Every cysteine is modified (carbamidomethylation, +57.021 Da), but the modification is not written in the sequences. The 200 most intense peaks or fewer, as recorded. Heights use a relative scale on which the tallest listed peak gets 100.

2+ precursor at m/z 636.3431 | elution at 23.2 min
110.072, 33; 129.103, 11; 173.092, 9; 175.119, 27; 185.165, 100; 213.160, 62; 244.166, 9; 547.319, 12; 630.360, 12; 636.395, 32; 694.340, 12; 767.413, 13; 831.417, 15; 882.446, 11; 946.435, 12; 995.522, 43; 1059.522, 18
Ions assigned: 175.119 -> y1 | 547.319 -> y5 | 831.417 -> y7 | 946.435 -> y8 | 1059.522 -> y9 | 213.160 -> b2 | 630.360 -> y6-CH4SO | 767.413 -> y7-CH4SO | 882.446 -> y8-CH4SO | 995.522 -> y9-CH4SO | 185.165 -> a2 | 110.072 -> immonium H
Assignment: VILDHM[Oxidation]ASLTR
Probability: 0.99
Theoretical neutral mass: 1270.6704 Da; Bond coverage: 5 of 10; Stretches of unproven order: V1-I2, H5-M6, A7-T10

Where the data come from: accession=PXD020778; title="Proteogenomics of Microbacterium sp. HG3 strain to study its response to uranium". Sample from Microbacterium sp. Sample conditions: strain: HG3. Digestion of the proteins employed trypsin. Instrument = Q Exactive HF.